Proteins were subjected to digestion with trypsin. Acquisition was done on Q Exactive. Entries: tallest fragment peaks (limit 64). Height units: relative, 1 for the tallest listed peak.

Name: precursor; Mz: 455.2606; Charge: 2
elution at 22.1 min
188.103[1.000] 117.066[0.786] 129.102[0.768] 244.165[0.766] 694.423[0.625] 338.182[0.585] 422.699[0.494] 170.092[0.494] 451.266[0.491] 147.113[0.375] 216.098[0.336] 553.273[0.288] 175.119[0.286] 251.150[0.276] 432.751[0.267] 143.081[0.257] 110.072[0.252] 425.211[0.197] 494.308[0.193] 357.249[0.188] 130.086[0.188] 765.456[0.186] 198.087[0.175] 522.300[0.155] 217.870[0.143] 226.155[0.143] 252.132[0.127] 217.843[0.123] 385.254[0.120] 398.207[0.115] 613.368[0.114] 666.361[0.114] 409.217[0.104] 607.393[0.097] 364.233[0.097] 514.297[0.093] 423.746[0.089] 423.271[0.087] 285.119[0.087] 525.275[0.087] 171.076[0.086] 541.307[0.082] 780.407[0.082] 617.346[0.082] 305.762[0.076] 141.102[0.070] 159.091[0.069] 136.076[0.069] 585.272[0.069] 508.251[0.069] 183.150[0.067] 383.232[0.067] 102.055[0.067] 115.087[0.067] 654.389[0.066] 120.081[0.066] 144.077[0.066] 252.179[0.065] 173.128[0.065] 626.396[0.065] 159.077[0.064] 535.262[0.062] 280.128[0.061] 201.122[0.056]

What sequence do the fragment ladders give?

The neutral mass calculated from the precursor m/z 455.2606 and charge 2+ is 908.507 Da.

The y series goes from the C-terminus, and its starting value is water plus a proton (19.018):
y1 147.113: +128.095 = K
y2 244.165: +97.052 = P
y3 357.249: +113.084 = L/I
y4 494.308: +137.059 = H
y5 607.393: +113.085 = L/I
y6 694.423: +87.030 = S
y7 765.456: +71.033 = A
What is left from the last y ion to MH+: 144.06 = S with the terminal +57.02

We read the b series from the N-terminus, starting from a proton (1.007):
b2 216.098: +215.091 = a mass that would fit N + T, or Q + S
b? 553.273: +337.175 = a stretch of undetermined residues
b? 666.361: +113.088 = L/I
The gap from the last b ion to the whole peptide (MH+, less water) is 225.14, which corresponds to a mass that would fit K + P

The assignment is [+57.0215]-SASLHLPK, and calculation gives its mass as 908.508 Da. The mass differences alone cannot distinguish L from I.

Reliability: 85%
Fragment matches: 110.072: imm H, 117.066: a1, 129.102: y1-H2O, 130.086: y1-NH3, 147.113: y1, 159.077: int AS, 173.128: int SL-CO, 188.103: a2, 198.087: b2-H2O, 201.122: int SL, 216.098: b2, 226.155: y2-H2O, 244.165: y2, 251.150: int LH, 285.119: b3-H2O, 338.182: int SLH, 357.249: y3, 364.233: int LHL, 383.232: y7^2, 398.207: b4-H2O, 409.217: int ASLH, 451.266: int SLHL, 494.308: y4, 525.275: a5, 535.262: b5-H2O, 553.273: b5, 607.393: y5, 666.361: b6, 694.423: y6, 765.456: y7